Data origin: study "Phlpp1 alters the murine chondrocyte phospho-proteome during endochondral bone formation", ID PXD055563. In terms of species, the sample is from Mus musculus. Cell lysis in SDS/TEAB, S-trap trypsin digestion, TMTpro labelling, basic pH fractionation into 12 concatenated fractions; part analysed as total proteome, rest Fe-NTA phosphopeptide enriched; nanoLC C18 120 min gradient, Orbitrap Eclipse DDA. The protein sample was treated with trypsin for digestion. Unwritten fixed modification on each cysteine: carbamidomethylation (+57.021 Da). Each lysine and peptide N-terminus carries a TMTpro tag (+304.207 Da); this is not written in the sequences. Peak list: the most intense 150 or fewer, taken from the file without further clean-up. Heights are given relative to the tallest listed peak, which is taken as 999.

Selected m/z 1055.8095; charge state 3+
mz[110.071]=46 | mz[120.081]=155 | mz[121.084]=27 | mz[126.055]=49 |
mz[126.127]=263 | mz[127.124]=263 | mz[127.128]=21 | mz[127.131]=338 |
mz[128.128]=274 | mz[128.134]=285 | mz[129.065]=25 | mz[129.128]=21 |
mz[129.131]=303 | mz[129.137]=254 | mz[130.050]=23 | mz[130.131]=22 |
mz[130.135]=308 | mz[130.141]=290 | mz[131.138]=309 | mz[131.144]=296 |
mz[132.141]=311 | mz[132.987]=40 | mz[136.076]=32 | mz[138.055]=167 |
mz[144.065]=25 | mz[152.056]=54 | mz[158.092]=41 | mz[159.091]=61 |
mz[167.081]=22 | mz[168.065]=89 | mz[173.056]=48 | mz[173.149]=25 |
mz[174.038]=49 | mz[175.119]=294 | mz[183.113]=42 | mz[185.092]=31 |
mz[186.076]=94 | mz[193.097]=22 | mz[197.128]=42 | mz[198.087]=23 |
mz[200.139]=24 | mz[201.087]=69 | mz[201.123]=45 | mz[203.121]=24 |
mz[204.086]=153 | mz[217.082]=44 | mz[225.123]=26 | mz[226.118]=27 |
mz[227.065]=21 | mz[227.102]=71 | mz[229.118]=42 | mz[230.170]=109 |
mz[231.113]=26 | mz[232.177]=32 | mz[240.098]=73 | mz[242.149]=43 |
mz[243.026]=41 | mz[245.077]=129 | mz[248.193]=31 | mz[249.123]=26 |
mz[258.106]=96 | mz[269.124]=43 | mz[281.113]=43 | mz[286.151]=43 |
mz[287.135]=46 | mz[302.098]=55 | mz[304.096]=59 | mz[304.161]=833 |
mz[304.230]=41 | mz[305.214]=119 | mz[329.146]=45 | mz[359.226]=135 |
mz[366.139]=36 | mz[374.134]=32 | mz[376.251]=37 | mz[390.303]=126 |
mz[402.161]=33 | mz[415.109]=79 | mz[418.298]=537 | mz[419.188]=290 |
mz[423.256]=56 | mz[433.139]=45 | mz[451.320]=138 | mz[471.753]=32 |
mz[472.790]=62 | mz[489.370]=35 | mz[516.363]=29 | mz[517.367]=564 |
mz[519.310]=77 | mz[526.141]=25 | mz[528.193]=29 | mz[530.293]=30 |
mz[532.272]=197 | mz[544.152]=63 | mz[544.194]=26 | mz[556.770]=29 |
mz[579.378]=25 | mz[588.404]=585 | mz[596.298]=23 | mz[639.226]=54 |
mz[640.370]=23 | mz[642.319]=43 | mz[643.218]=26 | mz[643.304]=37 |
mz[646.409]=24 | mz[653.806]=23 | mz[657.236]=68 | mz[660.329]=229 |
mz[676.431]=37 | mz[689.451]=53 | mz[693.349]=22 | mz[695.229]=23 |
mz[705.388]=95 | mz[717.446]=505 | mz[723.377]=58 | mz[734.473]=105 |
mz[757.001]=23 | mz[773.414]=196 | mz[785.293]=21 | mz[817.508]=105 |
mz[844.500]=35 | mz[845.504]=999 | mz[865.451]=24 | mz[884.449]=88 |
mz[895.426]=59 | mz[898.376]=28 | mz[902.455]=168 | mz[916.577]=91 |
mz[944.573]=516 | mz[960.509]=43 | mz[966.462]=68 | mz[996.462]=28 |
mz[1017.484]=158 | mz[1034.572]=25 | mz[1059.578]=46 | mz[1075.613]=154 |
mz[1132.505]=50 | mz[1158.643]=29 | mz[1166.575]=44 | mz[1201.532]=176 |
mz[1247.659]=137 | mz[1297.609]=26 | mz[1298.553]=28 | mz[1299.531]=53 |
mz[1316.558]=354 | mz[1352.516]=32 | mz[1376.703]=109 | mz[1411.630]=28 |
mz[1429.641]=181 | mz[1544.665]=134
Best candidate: LVAEQVMGDEFDLDS[+79.9663]DDELQIDER
Confidence in the match: 99%
Could also be: none in contention
Mods: phosphorylation on S15; Molecular formula: C124[13C]7H207N30[15N]2O54PS; Cleavages seen: 18 of 23; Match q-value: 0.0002; Protein match: Histone lysine demethylase PHF8 (Phf8, Q80TJ7); Neutral mass: 3164.407 Da
Assigned peaks:
  175.119 y(1)
  304.161 y(2)
  419.188 y(3)
  532.272 y(4)
  660.329 y(5)
  773.414 y(6)
  902.455 y(7)
  1017.484 y(8)
  1132.505 y(9)
  418.298 b(1)
  517.367 b(2)
  588.404 b(3)
  717.446 b(4)
  845.504 b(5)
  944.573 b(6)
  1075.613 b(7)
  1247.659 b(9)
  1376.703 b(10)
  158.092 y(1)-NH3
  286.151 y(2)-H2O
  287.135 y(2)-NH3
  402.161 y(3)-NH3
  642.319 y(5)-H2O
  643.304 y(5)-NH3
  884.449 y(7)-H2O
  1201.532 y(10)-H3PO4
  1316.558 y(11)-H3PO4
  1429.641 y(12)-H3PO4
  1544.665 y(13)-H3PO4
  390.303 a(1)
  489.370 a(2)
  689.451 a(4)
  817.508 a(5)
  916.577 a(6)
  173.056 GD internal
  201.087 AE internal
  201.123 DL-CO internal
  217.082 DE-CO internal
  227.065 DE-H2O internal
  229.118 DL internal
  240.098 EQ-H2O internal
  242.149 LQ internal
  245.077 DE internal
  258.106 EQ internal
  302.098 GDE internal
  304.096 MGD internal
  329.146 AEQ internal
  433.139 MGDE internal
  120.081 imm F
  305.214 whole tag
  126.127 reporter ion
  127.124 reporter ion
  127.128 reporter ion
  127.131 reporter ion
  128.128 reporter ion
  128.134 reporter ion
  129.128 reporter ion
  129.131 reporter ion
  129.137 reporter ion
  130.131 reporter ion
  130.135 reporter ion
  130.141 reporter ion
  131.138 reporter ion
  131.144 reporter ion
  132.141 reporter ion
  121.084 imm F 13C